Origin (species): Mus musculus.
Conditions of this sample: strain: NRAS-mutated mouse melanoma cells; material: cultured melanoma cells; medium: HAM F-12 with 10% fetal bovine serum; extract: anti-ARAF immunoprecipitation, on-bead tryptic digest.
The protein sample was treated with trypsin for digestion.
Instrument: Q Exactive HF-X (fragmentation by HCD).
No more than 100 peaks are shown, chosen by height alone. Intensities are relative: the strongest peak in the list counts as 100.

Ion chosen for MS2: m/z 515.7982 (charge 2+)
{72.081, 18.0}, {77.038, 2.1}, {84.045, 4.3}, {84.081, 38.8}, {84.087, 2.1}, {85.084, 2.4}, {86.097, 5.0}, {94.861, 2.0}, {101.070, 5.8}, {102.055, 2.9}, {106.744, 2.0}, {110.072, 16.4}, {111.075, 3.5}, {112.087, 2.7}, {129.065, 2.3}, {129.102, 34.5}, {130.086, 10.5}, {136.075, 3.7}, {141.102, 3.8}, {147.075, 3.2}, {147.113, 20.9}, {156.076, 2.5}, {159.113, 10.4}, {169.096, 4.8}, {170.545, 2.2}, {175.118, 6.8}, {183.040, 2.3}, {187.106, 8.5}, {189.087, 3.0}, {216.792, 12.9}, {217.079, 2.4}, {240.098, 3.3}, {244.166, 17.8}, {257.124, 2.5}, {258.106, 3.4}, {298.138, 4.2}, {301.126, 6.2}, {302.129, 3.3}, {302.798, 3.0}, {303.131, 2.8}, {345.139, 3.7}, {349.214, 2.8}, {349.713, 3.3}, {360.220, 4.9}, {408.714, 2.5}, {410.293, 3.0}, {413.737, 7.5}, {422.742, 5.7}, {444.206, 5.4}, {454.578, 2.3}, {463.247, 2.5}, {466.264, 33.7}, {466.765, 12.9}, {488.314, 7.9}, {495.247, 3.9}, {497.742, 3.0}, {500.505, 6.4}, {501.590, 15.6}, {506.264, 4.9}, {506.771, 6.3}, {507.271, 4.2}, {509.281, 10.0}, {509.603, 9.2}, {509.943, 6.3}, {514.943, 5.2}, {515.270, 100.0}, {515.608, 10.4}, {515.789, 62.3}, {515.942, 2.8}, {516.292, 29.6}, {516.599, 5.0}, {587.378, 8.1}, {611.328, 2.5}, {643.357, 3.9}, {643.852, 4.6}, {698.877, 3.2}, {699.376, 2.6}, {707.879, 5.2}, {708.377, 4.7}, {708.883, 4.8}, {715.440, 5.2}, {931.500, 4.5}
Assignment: VSEQVKNVK
P(correct): 99%
Molecular formula: C44H79N13O15 | Monoisotopic mass: 1029.5819 Da | Precursor error: -0.0 ppm | Explained intensity: 37% | Source protein: Peptidyl-prolyl cis-trans isomerase FKBP3 (Fkbp3, Q62446) | Protein's organism: Mus musculus | Measured neutral mass: 1029.582 Da | Order not fixed by the main ion series: N7-V8
Annotation:
84.081,Imm-K-NH3
129.102,y1-H2O
466.264,y8++
147.113,y1
72.081,Imm-V
466.765,y8++ M+1
130.086,y1-NH3
159.113,a2
187.106,b2
587.378,y5
488.314,y4
413.737,y7-H2O++
101.070,Imm-Q
422.742,y7++
444.206,b4
715.440,y6
360.220,y3
169.096,b2-H2O
931.500,y8
84.045,Imm-E-H2O
298.138,b3-H2O
345.139,int SEQ
349.713,y6-NH3++
102.055,Imm-E
85.084,Imm-K-NH3 M+1